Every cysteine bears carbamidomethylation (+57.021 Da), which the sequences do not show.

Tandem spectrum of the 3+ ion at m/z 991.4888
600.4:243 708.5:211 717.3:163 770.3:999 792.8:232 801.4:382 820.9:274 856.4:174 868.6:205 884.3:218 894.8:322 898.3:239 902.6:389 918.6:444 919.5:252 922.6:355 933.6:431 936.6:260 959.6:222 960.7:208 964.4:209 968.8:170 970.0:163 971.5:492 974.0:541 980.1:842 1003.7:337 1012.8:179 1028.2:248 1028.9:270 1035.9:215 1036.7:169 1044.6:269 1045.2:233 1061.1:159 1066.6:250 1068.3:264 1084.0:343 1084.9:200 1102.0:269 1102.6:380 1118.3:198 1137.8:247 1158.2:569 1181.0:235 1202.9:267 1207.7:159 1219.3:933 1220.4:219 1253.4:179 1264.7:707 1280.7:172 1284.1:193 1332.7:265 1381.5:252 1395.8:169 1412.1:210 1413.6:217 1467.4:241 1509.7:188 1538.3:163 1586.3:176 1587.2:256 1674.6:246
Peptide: VDLSKFDISTM(ox)TGQTITM(ox)SNPNIGNQK
Certainty: 99%
Precursor error: +6.0 ppm | Explained intensity: 31% | Taxon: Lactiplantibacillus plantarum | Observed mass: 2971.445 Da | Stretches of unproven order: V1-I8, S9-Q14, P21-N22, I23-Q26
Peak identities:
600.4 243 ?
708.5 211 ?
717.3 163 y13^2
770.3 999 y7
792.8 232 ?
801.4 382 ?
820.9 274 b15^2
856.4 174 ?
868.6 205 b16-18^2
884.3 218 y8
894.8 322 ?
898.3 239 ?
902.6 389 ?
918.6 444 b8
919.5 252 b8 13C
922.6 355 ?
933.6 431 ?
936.6 260 ?
959.6 222 ?
960.7 208 ?
964.4 209 ?
968.8 170 ?
970.0 163 ?
971.5 492 y9
974.0 541 ?
980.1 842 ?
1003.7 337 ?
1012.8 179 ?
1028.2 248 y19^2
1028.9 270 ?
1035.9 215 ?
1036.7 169 ?
1044.6 269 ?
1045.2 233 b19^2
1061.1 159 ?
1066.6 250 ?
1068.3 264 ?
1084.0 343 ?
1084.9 200 ?
1102.0 269 b20^2
1102.6 380 ?
1118.3 198 y10
1137.8 247 ?
1158.2 569 ?
1181.0 235 ?
1202.9 267 ?
1207.7 159 b22^2
1219.3 933 y11
1220.4 219 y11 13C
1253.4 179 ?
1264.7 707 ?
1280.7 172 ?
1284.1 193 ?
1332.7 265 y12
1381.5 252 ?
1395.8 169 ?
1412.1 210 ?
1413.6 217 b26^2
1467.4 241 ?
1509.7 188 ?
1538.3 163 ?
1586.3 176 ?
1587.2 256 ?
1674.6 246 ?

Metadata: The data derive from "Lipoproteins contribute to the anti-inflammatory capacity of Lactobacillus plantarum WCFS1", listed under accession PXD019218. Sample organism: Lactiplantibacillus plantarum WCFS1. Sample conditions: strain: WCFS1; material: culture supernatant proteins; medium: chemically defined medium; extract: TCA precipitation, SDS-PAGE gel slices; genotype: lgt deletion mutant; fraction: gel slice 5. Digested with trypsin. Tandem mass spectra were obtained on LTQ Orbitrap by means of CID fragmentation. Low-resolution MS/MS; allow 0.5 m/z on fragment masses.